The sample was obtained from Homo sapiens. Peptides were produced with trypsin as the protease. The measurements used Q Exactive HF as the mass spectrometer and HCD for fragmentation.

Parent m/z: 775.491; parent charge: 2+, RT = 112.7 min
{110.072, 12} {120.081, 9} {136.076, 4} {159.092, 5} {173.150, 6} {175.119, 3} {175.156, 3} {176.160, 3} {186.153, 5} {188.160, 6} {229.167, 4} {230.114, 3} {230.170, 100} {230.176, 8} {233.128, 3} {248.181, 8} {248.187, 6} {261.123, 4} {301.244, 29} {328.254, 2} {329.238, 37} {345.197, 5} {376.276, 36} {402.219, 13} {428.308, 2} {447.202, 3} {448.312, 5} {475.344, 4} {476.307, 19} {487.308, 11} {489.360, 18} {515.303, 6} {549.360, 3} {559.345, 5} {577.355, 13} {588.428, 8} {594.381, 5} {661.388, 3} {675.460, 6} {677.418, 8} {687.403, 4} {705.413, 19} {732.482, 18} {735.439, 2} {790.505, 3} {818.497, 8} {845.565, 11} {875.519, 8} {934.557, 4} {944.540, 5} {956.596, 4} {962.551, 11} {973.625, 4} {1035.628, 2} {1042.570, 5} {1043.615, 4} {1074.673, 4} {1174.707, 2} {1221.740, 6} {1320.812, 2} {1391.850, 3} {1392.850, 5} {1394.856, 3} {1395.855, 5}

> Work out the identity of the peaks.
376.28 [y1] | 489.36 [y2] | 588.43 [y3] | 675.46 [y4] | 732.48 [y5] | 845.57 [y6] | 973.63 [y7] | 1074.67 [y8] | 1221.74 [y9] | 329.24 [b1] | 476.31 [b2] | 577.36 [b3] | 705.41 [b4] | 818.50 [b5] | 875.52 [b6] | 962.55 [b7] | 1174.71 [b9] | 956.60 [y7-NH3] | 559.35 [b3-H2O] | 687.40 [b4-H2O] | 944.54 [b7-H2O] | 1043.62 [b8-H2O] | 301.24 [a1] | 448.31 [a2] | 549.36 [a3] | 677.42 [a4] | 790.51 [a5] | 934.56 [a7] | 230.11 [internal TQ] | 120.08 [immonium F] | 230.17 [whole tag]

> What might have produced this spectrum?
[TMT6plex]-VFTQLGSVLK[TMT6plex] - very strong, 99%

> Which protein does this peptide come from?
Protein arginine methyltransferase NDUFAF7, mitochondrial (NDUFAF7, Q7L592), residues 137 to 146.

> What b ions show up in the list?
b1, b2, b3, b4, b5, b6, b7 and b9.

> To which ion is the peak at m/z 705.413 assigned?
The peak at m/z 705.413 is b4: the first 4 residues (VFTQ), charge 1+.